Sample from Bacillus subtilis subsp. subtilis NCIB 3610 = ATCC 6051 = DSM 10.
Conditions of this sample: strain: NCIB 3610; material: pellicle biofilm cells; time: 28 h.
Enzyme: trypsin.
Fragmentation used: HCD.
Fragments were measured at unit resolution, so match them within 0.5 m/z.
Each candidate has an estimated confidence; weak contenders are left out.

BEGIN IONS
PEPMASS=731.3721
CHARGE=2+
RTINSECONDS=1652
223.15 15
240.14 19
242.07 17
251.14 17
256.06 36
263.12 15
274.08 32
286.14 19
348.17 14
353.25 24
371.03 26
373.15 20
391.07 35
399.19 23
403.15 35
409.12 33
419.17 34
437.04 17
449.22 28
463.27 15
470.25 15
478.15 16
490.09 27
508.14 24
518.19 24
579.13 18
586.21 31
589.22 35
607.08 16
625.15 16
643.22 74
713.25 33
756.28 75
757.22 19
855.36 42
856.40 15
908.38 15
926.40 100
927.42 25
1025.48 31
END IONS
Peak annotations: 256.06: b3-H2O, 274.08: b3, 348.17: y4, 409.12: a4, 437.04: b4, 449.22: y5, 508.14: a5, 518.19: b5-H2O, 579.13: a6, 586.21: y6, 589.22: b6-H2O, 607.08: b6, 625.15: y7-H2O, 643.22: y7, 756.28: y8, 757.22: y8 13C, 855.36: y9, 856.40: y9 13C, 908.38: y10-H2O, 926.40: y10, 927.42: y10 13C, 1025.48: y11
Sequence: EGSYVAVIGHTGSGK
Probability correct: 99%
Also possible: -
Monoisotopic mass: 1460.7260 Da | Explained intensity: 64% | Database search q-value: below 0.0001 | From protein: Energy-coupling factor transporter ATP-binding protein EcfA2 (ecfAB, P70970) | Neutral mass: 1460.730 Da | Order taken from the database: E1-S3, G12-K15